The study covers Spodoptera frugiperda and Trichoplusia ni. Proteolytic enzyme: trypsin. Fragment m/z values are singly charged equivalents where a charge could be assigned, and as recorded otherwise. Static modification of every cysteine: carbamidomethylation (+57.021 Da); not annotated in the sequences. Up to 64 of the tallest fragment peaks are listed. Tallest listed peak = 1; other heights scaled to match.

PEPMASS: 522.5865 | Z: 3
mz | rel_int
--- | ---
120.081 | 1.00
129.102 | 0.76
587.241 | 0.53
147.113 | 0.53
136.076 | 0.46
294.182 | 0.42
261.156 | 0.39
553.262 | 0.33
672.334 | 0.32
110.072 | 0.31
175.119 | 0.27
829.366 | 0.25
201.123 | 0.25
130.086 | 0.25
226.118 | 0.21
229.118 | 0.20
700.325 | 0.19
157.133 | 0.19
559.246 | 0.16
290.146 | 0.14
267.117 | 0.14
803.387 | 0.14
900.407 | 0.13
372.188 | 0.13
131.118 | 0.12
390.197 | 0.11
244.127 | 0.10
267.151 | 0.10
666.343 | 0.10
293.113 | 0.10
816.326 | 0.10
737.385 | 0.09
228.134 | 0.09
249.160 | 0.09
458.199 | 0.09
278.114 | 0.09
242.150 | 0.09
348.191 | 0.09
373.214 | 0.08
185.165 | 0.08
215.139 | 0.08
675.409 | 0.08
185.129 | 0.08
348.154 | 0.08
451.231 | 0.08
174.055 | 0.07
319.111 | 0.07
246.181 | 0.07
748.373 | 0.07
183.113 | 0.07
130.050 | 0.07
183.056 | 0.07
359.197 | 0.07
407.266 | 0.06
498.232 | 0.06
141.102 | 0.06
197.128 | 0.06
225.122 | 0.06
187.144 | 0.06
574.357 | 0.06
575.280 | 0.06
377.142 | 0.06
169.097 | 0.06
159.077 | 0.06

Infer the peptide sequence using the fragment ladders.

The neutral mass calculated from the precursor m/z 522.5865 and charge 3+ is 1564.738 Da.

Stepping through the y ions from the C-terminus, beginning from water plus a proton (19.018):
y1 147.113: +128.095 = K
y2 261.156: +114.043 = N
y3 390.197: +129.041 = E
y4 553.262: +163.065 = Y
y5 666.343: +113.081 = L/I
y6 737.385: +71.042 = A
End of the y ladder to MH+: 828.36 = a stretch that the mass alone does not identify

b fragments, read from the N-terminus, starting with one proton (1.007):
b 458.199: +457.192 = a stretch that the mass alone does not identify
b 587.241: +129.042 = E
b 700.325: +113.084 = L/I
b 829.366: +129.041 = E
b 900.407: +71.041 = A

Partial sequence: <gap 457.192>ELEALYENK. L is written for L/I.

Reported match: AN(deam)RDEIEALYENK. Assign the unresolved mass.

457.192 = AN(deam)RD (calculated 457.192)
Whole peptide: calculated 1564.737 Da, measured 1564.738.

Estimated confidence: high
Identified fragments:
m/z 129.102: y1-18
m/z 587.241: b5
m/z 147.113: y1
m/z 136.076: immonium Y
m/z 261.156: y2
m/z 553.262: y4
m/z 672.334: a6
m/z 829.366: b7
m/z 130.086: y1-17
m/z 700.325: b6
m/z 559.246: a5
m/z 900.407: b8
m/z 372.188: y3-18
m/z 390.197: y3
m/z 244.127: y2-17
m/z 666.343: y5
m/z 737.385: y6
m/z 458.199: b4
m/z 348.191: int. ALY
m/z 159.077: a2